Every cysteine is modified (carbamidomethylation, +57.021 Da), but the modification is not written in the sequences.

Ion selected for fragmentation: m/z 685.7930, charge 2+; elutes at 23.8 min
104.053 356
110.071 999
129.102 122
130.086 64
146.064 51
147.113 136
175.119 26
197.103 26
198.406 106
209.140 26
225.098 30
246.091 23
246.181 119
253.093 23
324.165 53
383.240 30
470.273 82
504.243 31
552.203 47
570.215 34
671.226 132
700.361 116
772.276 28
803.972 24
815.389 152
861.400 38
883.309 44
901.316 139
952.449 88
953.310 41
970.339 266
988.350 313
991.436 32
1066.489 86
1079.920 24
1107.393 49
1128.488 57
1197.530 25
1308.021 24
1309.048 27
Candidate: (ac)-MMNHDTESHVK
Assignment confidence: 0.99
Other contenders: none close
Modified residues: acetylation on the N-terminus
Elemental formula: C55H87N17O20S2
Intensity explained: 87%
Backbone bonds with an ion: 10 of 10
Measured neutral mass: 1369.571 Da
Order not shown by the fragments: none
Fragment ions:
y1+ 147.113
y2+ 246.181
y3+ 383.240
y4+ 470.273
y6+ 700.361
y7+ 815.389
y8+ 952.449
y9+ 1066.489
y10+ 1197.530
b5+ 671.226
b6+ 772.276
b7+ 901.316
b8+ 988.350
y1-H2O+ 129.102
y1-NH3+ 130.086
b7-H2O+ 883.309
b8-H2O+ 970.339
b9-H2O+ 1107.393
a1+ 146.064
int. SH-CO 197.103
int. SH 225.098
int. MN 246.091
int. HD 253.093
int. SHV 324.165
imm M 104.053
imm H 110.071

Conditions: The sample was taken from Schistosoma mansoni. Recorded for this sample: material: esophageal fragment; time: adult, 45 days after mouse infection. The digesting enzyme was trypsin.